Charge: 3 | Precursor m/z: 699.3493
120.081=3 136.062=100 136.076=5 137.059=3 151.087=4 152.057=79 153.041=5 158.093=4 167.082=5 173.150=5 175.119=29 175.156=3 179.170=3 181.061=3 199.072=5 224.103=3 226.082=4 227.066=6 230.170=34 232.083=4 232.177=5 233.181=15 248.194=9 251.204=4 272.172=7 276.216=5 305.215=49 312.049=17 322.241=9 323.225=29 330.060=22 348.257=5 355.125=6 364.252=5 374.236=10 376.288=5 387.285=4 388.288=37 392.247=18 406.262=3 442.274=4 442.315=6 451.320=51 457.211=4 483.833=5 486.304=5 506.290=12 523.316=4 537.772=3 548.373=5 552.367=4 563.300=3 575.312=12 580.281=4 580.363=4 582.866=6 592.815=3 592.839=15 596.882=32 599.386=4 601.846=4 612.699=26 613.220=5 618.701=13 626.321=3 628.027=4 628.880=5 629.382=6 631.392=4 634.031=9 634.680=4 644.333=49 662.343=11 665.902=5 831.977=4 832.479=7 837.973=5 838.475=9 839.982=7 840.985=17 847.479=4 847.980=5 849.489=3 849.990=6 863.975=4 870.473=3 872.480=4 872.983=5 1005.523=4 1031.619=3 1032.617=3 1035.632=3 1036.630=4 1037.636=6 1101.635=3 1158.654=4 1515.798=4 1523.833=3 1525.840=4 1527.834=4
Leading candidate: [TMTpro]-SNS[Phospho]S[Phospho]PEM[Oxidation]K[TMTpro]K[TMTpro] - 90%
Monoisotopic mass: 2095.0244 Da
Precursor error: +0.8 ppm
Matched intensity: 19%
Bonds covered: 5 of 8
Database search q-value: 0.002
Protein match: Serine/arginine repetitive matrix protein 2 (Srrm2, Q8BTI8)
Protein's organism: Mus musculus
Residues whose order the peaks leave open: P5-M7
Labelled peaks: 305.215 = tag ion; 364.252 = a1; 392.247 = b1; 442.315 = y2++; 451.320 = y1; 506.290 = b2; 575.312 = b3-H3PO4; 596.882 = y5-CH4SO++; 628.880 = y5++; 629.382 = y5++ isotope

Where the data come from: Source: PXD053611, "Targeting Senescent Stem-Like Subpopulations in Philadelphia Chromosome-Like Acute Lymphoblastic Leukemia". Species sampled: Mus musculus. Sample conditions: run type: fraction series; material: leukemia cells from xenograft; health: CRLF2-rearranged Ph-like B-cell acute lymphoblastic leukemia; treatment: ruxolitinib in vivo; extract: TiO2 phosphopeptide enrichment; mixed channels: ruxolitinib 0, 3, 7, 28, 56 days in two xenograft models; fraction: 7. Enzyme used for proteolysis: trypsin. Mass spectrometer: Q Exactive HF. Fragmentation method: HCD.